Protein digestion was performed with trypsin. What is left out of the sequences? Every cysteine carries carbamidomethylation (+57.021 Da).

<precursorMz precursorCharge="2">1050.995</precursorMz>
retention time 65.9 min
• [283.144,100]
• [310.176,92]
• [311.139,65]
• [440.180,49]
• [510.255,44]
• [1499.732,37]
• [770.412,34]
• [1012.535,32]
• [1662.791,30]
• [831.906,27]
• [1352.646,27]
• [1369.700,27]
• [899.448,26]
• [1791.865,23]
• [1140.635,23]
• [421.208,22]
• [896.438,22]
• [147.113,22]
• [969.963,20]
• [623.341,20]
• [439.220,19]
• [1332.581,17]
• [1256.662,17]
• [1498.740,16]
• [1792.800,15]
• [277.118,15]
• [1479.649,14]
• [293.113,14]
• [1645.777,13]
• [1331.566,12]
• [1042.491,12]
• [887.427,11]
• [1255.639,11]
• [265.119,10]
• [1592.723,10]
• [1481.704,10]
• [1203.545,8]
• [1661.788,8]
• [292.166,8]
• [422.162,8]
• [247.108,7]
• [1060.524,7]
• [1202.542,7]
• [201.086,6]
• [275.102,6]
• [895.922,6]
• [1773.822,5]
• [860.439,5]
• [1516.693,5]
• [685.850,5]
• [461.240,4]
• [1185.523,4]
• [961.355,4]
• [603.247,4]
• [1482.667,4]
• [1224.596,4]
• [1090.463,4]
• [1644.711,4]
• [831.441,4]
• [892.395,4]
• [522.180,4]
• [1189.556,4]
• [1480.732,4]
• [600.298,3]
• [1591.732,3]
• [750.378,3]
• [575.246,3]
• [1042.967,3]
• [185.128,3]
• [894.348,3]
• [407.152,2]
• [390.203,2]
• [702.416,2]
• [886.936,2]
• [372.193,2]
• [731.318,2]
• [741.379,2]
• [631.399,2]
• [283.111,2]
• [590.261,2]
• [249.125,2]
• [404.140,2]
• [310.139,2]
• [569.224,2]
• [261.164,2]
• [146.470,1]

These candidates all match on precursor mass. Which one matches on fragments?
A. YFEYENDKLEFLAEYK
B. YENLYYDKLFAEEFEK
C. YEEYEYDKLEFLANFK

The answer is A. For the b and y ions, the match counts are 22 for A, 4 for B and 3 for C.

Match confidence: 0.99
Identified fragments:
y1: 147.113
y2: 310.176
y3: 439.220
y4: 510.255
y5: 623.341
y6: 770.412
y7: 899.448
y8: 1012.535
y9: 1140.635
y10: 1255.639
y11: 1369.700
y12: 1498.740
y13: 1661.788
y14^2: 895.922
b2: 311.139
b3: 440.180
b4: 603.247
b7: 961.355
b9: 1202.542
b10: 1331.566
b12: 1591.732
b13: 1662.791
y2-H2O: 292.166
y3-H2O: 421.208
y12-H2O: 1480.732
y12-NH3: 1481.704
y14-H2O^2: 886.936
y14-NH3^2: 887.427
b9-NH3: 1185.523
b11-NH3^2: 731.318
b14-H2O: 1773.822
a2: 283.144
a4: 575.246
precursor-NH3^2: 1042.491
internal LA: 185.128
internal AE: 201.086
internal FE-CO: 249.125
internal EY-CO: 265.119
internal EY-H2O: 275.102
internal FE: 277.118
internal EY: 293.113
internal LEF-H2O: 372.193
internal LEF: 390.203
internal EFLA: 461.240
internal YEND: 522.180
internal FEYE: 569.224
b9 13C: 1203.545
b10 13C: 1332.581